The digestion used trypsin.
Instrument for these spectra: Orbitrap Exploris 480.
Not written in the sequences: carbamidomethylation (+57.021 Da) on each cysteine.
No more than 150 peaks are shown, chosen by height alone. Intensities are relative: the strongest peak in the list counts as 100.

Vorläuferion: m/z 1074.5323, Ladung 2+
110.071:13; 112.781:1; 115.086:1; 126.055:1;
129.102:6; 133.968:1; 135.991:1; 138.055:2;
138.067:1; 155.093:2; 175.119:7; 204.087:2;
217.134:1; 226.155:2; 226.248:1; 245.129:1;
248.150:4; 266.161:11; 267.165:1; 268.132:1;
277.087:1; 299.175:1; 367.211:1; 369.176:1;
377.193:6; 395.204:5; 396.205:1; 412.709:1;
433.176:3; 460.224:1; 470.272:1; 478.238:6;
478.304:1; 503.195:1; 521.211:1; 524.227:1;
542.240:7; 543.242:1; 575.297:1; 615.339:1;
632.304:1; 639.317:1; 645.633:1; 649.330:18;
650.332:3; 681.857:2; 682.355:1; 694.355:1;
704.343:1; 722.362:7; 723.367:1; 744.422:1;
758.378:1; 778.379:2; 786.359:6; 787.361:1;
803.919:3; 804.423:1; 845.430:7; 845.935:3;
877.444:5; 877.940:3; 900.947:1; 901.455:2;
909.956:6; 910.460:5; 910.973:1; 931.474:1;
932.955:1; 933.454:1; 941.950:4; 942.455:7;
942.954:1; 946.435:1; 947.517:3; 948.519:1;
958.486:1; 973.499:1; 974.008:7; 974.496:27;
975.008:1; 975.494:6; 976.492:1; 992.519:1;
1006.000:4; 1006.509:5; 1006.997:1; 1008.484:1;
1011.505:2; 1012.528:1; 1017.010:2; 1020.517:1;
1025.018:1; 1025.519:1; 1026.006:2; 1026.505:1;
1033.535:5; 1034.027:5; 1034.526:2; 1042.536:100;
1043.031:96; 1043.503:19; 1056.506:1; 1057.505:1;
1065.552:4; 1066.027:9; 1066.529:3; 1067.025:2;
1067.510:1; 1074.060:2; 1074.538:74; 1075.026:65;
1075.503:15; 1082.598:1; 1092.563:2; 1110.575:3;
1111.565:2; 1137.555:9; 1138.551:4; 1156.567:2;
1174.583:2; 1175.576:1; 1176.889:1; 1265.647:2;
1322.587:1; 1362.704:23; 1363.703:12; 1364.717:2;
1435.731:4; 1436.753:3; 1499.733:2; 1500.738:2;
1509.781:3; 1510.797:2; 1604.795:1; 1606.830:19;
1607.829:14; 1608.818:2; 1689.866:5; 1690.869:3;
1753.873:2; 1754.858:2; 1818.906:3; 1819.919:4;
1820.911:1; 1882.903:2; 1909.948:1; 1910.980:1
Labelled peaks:
* 175.119 = y1 +R
* 649.330 = y5
* 778.379 = y6 +E
* 877.444 = y7 +V
* 974.496 = y8 +P
* 1137.555 = y9 +Y
* 1265.647 = y10 +K
* 1362.704 = y11 +P
* 681.857 = y11++
* 1509.781 = y12 +F
* 1606.830 = y13 +P
* 803.919 = y13++
* 1753.873 = y14 +M[+15.9949]
* 1882.903 = y15 +E
* 941.950 = y15++
* 1006.000 = y16++ +K
* 266.161 = b2 +HK
* 395.204 = b3 +E
* 542.240 = b4 +M[+15.9949]
* 786.359 = b6 +PF
* 1011.505 = b8 +PK
* 1174.583 = b9 +Y
* 1499.733 = b12 +PVE
* 632.304 = y5-NH3
* 1689.866 = y14-CH4SO
* 1818.906 = y15-CH4SO
* 909.956 = y15-CH4SO++
* 932.955 = y15-H2O++
* 974.008 = y16-CH4SO++
* 248.150 = b2-H2O
* 377.193 = b3-H2O
* 478.238 = b4-CH4SO
* 524.227 = b4-H2O
* 575.297 = b5-CH4SO
* 722.362 = b6-CH4SO
* 1110.575 = b9-CH4SO
* 1156.567 = b9-H2O
* 1435.731 = b12-CH4SO
* 1909.948 = b16-CH4SO
* 367.211 = a3
* 1042.536 = prec-CH4SO++
* 1066.027 = prec-NH3++
* 1074.538 = prec++
* 217.134 = int PF-CO
* 226.155 = int PK
* 245.129 = int PF
* 277.087 = int EM[+15.9949]
* 110.071 = H immonium
* 267.165 = b2 M+1
* 396.205 = b3 M+1
* 543.242 = b4 M+1
* 650.332 = y5 M+1
* 682.355 = y11++ M+1
* 723.367 = b6-CH4SO M+1
* 787.361 = b6 M+1
* 804.423 = y13++ M+1
* 910.460 = y15-CH4SO++ M+1
* 933.454 = y15-H2O++ M+1
* 942.455 = y15++ M+1
* 942.954 = y15++ M+2
* 975.494 = y8 M+1
* 976.492 = y8 M+2
* 1006.509 = y16++ M+1
* 1043.031 = prec-CH4SO++ M+1
* 1066.529 = prec-NH3++ M+1
* 1067.025 = prec-NH3++ M+2
* 1138.551 = y9 M+1
* 1175.576 = b9 M+1
* 1363.703 = y11 M+1
* 1364.717 = y11 M+2
* 1500.738 = b12 M+1
* 1510.797 = y12 M+1
* 1607.829 = y13 M+1
* 1690.869 = y14-CH4SO M+1
* 1819.919 = y15-CH4SO M+1
* 1820.911 = y15-CH4SO M+2
Likeliest peptide: HKEM[+15.9949]PFPKYPVEPFTER
Conf.: 99%
Chemical formula: C100H146N24O27S
Precursor error: -0.4 ppm
Matched intensity: 75%
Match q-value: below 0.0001
Neutral mass: 2147.050 Da
Order not shown by the fragments: P13-E16